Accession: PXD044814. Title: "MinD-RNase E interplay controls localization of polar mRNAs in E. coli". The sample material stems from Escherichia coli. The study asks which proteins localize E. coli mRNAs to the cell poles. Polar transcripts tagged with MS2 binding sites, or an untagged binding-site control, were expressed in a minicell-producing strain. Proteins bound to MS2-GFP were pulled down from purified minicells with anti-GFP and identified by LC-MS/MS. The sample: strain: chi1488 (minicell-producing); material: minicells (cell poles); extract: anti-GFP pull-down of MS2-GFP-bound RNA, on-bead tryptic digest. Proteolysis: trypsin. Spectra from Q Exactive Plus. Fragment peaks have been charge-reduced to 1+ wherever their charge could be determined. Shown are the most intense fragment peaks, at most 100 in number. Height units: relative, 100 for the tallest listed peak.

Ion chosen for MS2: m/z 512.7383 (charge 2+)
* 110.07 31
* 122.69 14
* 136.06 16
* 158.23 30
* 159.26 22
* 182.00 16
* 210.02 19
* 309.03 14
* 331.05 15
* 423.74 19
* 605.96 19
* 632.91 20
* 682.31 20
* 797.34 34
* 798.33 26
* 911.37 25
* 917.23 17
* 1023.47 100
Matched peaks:
mz,ion
682.31,y5
797.34,y6 +D
911.37,y7 +N
Assignment: LNDNETYR (confidence 0.90)
Elemental formula: C42H65N13O17 | Monoisotopic mass: 1023.4621 Da | Cleavages seen: 3 of 7 | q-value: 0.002 | Precursor neutral mass: 1023.462 Da